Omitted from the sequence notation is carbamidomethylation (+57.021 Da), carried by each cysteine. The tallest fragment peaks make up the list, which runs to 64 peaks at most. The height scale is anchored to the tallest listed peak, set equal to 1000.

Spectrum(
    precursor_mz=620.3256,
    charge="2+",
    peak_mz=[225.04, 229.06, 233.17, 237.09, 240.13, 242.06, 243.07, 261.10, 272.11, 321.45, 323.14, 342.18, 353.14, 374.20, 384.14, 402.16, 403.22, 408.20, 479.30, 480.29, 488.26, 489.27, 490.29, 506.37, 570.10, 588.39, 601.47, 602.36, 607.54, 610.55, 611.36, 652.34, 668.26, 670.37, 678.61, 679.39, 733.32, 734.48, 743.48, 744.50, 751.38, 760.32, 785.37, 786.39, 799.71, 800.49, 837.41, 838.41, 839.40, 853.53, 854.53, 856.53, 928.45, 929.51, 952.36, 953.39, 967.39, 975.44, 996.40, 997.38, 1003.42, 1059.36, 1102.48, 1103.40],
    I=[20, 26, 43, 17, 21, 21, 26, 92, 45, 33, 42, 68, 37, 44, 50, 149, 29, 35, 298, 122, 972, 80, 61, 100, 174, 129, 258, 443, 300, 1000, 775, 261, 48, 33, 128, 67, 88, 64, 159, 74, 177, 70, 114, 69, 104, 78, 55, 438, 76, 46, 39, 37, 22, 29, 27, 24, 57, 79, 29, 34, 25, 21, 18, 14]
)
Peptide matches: {"TYHSVGDSVLR[Label:13C(6)]": "99%"}
Mods: a heavy SILAC label on R11
Calculated mass: 1238.6351 Da
Mass error: +1.3 ppm
Intensity explained: 40%
Backbone bonds with an ion: 6 of 10
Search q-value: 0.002
From protein: Cation-independent mannose-6-phosphate receptor (IGF2R, P11717)
Position in protein: 92-102
Measured neutral mass: 1238.637 Da
Order not fixed by the main ion series: T1-Y2, G6-D7, S8-L10
Explained peaks:
237.09	a(2)
374.20	a(3)
384.14	b(3)-H2O
402.16	b(3)
403.22	b(3) M+1
479.30	y(9)-H2O++
480.29	y(4)
488.26	y(9)++
570.10	y(10)++ or b(5)-H2O
588.39	b(5)
652.34	y(6)
733.32	y(7)-H2O
751.38	y(7)
760.32	b(7)
838.41	y(8)
839.40	y(8) M+1
928.45	b(9)-H2O
975.44	y(9)
1059.36	b(10)

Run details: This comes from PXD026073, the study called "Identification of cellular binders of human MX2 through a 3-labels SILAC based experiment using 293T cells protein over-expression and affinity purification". Taxonomy: Homo sapiens. Peptides were generated by digestion with trypsin. These spectra were measured on LTQ Orbitrap Velos. The fragment scans are low resolution (about ±0.5 m/z).